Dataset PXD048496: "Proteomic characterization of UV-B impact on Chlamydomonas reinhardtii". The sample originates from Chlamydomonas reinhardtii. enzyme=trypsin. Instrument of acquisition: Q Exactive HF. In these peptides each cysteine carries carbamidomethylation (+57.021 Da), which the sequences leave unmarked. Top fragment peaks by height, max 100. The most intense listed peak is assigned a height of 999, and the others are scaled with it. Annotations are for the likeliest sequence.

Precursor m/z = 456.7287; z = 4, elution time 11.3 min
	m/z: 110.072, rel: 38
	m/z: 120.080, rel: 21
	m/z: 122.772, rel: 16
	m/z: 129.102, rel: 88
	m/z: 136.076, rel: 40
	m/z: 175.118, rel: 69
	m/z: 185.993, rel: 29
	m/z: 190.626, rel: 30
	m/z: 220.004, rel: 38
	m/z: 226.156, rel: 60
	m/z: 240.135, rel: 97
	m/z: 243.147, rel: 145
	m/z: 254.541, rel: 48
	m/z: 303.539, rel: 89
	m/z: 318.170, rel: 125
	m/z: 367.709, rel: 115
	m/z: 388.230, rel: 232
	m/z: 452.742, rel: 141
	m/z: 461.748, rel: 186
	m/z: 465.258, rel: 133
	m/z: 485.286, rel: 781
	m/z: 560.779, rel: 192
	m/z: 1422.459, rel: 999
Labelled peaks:
y5+: 485.286
y4+: 388.230
b9++: 461.748
y5++: 243.147
b9-H2O++: 452.742
b6++: 318.170
b7++: 367.709
y1+: 175.118
imm(H): 110.072
Likeliest peptide: RLGNHGVTSCAADPGGVR (0.90)
Mods: only the fixed ones
Chemical formula: C73H122N28O25S
Calculated mass: 1822.8857 Da
Mass error: +0.0 ppm
Explained intensity: 49%
Protein match: Uncharacterized protein (CHLRE_16g685400v5, A8ISA5)
Position in protein: 184-201
Taxon: Chlamydomonas reinhardtii
Neutral mass: 1822.886 Da